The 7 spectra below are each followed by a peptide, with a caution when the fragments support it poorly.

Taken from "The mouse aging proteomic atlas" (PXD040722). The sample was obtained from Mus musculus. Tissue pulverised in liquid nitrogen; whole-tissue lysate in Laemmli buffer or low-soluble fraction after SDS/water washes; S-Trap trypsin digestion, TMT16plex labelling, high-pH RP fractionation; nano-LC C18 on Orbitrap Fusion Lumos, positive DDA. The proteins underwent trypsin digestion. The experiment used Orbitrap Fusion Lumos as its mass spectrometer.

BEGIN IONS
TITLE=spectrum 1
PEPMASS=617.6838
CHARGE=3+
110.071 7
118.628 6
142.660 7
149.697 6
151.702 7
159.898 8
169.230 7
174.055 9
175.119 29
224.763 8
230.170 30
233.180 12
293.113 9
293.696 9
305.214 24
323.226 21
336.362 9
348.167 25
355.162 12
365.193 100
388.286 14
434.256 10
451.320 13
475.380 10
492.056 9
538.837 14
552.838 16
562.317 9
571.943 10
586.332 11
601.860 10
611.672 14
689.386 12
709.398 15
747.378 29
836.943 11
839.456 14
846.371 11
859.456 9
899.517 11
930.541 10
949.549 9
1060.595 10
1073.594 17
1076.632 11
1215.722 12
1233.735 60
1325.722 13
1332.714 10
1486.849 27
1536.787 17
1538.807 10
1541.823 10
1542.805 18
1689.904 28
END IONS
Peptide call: not identified
Neutral mass: 1850.030 Da

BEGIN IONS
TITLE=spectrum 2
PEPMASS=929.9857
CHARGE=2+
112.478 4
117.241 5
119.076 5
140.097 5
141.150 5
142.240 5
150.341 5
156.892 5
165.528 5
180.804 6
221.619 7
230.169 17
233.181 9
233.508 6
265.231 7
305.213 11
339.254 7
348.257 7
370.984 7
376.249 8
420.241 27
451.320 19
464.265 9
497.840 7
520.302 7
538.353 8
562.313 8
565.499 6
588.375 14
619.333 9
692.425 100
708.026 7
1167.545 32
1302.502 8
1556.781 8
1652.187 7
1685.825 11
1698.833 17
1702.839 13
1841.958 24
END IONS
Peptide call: [+304.2071]-DQASGTTSDPGSK[+304.2071]
Probability: 80%
Neutral mass: 1857.957 Da
Peak assignments:
y4: 692.43
b9: 1167.55
b1: 420.24
y1: 451.32
intact tag: 305.21
b3: 619.33
y2: 538.35
a2: 520.30

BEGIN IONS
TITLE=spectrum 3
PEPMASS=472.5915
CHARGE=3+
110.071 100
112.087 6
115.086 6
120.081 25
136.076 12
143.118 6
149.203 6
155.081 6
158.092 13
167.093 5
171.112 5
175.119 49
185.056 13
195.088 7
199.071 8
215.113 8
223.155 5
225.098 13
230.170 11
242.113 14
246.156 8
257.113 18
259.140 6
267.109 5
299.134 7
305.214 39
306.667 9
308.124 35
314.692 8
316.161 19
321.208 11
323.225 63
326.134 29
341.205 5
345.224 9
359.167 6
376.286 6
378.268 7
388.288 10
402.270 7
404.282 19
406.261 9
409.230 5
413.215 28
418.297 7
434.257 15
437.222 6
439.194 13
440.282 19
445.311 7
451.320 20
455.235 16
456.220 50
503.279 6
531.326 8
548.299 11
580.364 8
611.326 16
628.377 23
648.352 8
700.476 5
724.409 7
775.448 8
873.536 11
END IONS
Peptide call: no reliable match
Neutral mass: 1414.753 Da

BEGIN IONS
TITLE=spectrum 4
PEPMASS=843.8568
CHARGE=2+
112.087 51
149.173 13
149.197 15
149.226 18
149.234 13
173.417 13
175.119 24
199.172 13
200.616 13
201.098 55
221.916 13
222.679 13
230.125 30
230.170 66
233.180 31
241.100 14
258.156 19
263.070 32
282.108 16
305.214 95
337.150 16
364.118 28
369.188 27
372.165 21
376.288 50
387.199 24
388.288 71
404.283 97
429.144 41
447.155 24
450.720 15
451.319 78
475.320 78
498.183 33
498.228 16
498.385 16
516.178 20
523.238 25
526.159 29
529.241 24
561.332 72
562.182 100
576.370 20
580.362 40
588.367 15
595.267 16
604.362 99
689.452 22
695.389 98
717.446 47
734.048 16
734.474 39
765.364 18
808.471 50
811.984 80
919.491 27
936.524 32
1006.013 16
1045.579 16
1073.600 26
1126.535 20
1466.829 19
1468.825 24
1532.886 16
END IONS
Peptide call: no confident match
Neutral mass: 1685.699 Da

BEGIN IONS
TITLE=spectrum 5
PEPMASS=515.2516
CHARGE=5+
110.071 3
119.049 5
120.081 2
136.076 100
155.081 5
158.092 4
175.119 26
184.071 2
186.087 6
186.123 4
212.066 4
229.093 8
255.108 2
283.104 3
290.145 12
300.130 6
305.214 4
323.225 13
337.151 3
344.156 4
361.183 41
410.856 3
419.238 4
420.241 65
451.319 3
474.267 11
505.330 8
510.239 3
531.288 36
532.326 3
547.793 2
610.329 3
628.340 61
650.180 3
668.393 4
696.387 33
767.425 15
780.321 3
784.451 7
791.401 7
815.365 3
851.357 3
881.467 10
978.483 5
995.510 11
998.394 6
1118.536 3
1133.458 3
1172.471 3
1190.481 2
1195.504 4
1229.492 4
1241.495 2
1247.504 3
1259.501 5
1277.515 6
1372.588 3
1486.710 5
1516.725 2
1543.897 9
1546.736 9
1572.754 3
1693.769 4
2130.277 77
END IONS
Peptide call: unknown
Neutral mass: 2571.222 Da

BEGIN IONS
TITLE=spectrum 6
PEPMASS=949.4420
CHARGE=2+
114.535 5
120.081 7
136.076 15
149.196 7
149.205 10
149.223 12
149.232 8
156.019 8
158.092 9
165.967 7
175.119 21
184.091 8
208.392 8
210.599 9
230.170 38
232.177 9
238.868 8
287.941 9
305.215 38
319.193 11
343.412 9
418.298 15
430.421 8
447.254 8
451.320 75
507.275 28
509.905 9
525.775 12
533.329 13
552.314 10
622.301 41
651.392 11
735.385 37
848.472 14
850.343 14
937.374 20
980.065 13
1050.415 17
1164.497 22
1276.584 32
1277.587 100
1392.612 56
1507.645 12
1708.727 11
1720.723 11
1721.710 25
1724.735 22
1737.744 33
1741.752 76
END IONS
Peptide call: [+304.2071]-SDDIINSSGAYFC[+45.9877]R
Probability: 75%
Neutral mass: 1896.869 Da
Peak assignments:
b3: 622.30
intact tag: 305.22
b4: 735.39
y11: 1276.58
b2: 507.28
y1: 175.12
y9: 1050.42
immonium Y: 136.08
b5: 848.47
y1-NH3: 158.09
immonium F: 120.08

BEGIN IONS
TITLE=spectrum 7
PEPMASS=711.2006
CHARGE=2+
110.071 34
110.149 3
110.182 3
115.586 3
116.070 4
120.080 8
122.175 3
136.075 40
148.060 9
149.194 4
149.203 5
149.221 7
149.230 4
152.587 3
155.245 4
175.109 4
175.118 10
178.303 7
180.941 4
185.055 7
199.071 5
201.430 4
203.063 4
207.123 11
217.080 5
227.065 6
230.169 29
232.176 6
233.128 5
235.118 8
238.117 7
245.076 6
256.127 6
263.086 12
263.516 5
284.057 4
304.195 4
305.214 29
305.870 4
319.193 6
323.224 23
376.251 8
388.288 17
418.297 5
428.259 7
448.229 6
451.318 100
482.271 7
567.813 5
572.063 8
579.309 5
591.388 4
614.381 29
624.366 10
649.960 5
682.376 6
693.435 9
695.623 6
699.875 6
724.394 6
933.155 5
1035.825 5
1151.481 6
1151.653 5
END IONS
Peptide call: no confident match
Neutral mass: 1420.387 Da